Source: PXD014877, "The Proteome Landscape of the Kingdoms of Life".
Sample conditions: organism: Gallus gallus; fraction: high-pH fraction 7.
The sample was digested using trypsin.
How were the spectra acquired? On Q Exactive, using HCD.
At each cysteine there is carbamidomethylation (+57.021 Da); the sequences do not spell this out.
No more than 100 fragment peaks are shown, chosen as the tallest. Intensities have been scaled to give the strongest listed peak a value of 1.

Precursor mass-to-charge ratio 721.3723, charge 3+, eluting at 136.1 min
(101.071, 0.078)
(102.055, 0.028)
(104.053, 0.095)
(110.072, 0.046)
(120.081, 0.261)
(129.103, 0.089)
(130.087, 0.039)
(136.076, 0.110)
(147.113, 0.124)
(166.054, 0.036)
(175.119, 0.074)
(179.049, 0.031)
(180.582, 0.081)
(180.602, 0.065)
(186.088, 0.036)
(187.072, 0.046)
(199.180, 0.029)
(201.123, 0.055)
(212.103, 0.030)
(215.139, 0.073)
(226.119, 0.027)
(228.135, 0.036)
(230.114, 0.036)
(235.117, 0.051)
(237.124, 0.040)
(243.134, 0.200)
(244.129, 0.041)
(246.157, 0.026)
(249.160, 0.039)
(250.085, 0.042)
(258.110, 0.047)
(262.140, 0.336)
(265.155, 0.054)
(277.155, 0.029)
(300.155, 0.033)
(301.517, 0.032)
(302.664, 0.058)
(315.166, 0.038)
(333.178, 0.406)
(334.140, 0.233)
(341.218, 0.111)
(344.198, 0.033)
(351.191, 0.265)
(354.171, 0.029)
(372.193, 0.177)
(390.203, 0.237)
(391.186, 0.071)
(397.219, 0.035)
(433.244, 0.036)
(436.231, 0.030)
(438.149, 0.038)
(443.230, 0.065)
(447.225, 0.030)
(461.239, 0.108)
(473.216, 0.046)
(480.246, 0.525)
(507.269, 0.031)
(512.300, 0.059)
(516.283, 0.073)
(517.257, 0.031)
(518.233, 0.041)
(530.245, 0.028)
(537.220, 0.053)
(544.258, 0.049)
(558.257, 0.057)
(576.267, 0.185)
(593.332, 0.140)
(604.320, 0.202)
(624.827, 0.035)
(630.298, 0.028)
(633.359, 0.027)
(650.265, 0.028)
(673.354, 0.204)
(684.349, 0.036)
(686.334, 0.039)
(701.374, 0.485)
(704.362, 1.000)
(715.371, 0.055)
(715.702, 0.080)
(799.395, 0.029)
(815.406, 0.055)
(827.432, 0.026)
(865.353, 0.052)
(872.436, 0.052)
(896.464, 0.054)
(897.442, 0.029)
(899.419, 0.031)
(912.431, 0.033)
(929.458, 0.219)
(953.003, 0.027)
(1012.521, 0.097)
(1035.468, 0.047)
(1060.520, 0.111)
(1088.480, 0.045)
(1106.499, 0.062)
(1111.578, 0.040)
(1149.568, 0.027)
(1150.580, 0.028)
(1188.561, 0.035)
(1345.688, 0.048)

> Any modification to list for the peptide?
None to report.

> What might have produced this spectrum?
{"QELGEFIPHVGQLSDHSIR": 0.99}

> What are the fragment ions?
a1+ (101.071), Imm-E (102.055), Imm-H (110.072), Imm-F (120.081), y1+ (175.119), a2+ (230.114), b2+ (258.110), b3-NH3+ (354.171), y4+ (512.300), b9-H2O++ (517.257), b11++ (604.320), y11++ (624.827), y12++ (673.354), p-H2O+++ (715.371), p-NH3+++ (715.702), b7-H2O+ (799.395), y7+ (827.432), y16++ (896.464), b8-NH3+ (897.442), b17-NH3++ (929.458), y17++ (953.003), y9+ (1012.521), y10+ (1111.578), b10+ (1150.580), y12+ (1345.688)

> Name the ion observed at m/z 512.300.
The ion at m/z 512.300 is y4+, corresponding to the last 4 residues (HSIR), charge 1+.